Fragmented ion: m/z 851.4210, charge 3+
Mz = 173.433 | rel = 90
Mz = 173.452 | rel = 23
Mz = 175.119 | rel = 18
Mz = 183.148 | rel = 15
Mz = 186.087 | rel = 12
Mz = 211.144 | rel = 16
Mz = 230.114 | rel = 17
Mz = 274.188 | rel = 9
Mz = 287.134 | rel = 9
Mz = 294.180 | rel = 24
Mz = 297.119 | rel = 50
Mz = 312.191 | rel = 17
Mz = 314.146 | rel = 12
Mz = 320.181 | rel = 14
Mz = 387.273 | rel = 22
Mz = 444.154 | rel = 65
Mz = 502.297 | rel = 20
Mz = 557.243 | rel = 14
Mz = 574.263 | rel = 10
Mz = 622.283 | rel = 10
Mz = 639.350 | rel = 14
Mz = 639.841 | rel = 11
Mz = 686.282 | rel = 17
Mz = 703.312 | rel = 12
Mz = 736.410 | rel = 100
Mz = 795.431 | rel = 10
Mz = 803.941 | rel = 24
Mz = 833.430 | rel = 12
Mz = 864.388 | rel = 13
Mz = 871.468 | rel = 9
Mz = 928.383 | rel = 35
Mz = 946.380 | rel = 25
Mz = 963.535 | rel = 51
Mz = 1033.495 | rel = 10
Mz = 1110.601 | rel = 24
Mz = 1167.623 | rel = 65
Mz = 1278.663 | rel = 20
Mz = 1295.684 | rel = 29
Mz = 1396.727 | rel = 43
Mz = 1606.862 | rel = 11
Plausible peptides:
* QGQM(ox)LEAGDPLTQGFINPHDIVR (99%)
Mass error: -3.0 ppm; Intensity explained: 84%; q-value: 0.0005; Source protein: DNA-directed RNA polymerase subunit beta' (rpoC, Q18CF3); Taxon: Clostridioides difficile; Observed mass: 2551.241 Da
Ion assignments:
ion	m/z
y1	175.119
internal PL-CO	183.148
b2	186.087
internal PL	211.144
internal TQ	230.114
y2	274.188
internal TQG	287.134
internal PLT-H2O	294.180
b3-NH3	297.119
internal PLT	312.191
b3	314.146
y5(2+)	320.181
y3	387.273
b4-NH3	444.154
y4	502.297
b5-NH3	557.243
b5	574.263
y5	639.350
y11-NH3(2+)	639.841
b6-NH3	686.282
b6	703.312
y6	736.410
y14-NH3(2+)	795.431
y14(2+)	803.941
y7-NH3	833.430
b9-H2O	928.383
b9	946.380
y8	963.535
y9	1110.601
y10	1167.623
y11-NH3	1278.663
y11	1295.684
y12	1396.727
y14	1606.862

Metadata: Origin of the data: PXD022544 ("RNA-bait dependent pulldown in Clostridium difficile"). The sample originates from Clostridioides difficile 630. Experimental condition: strain: 630; material: cell lysate; extract: RNA-bait pull-down eluate (streptavidin beads). Cleaved with trypsin. Instrument used: Orbitrap Fusion. Fragmentation used: HCD.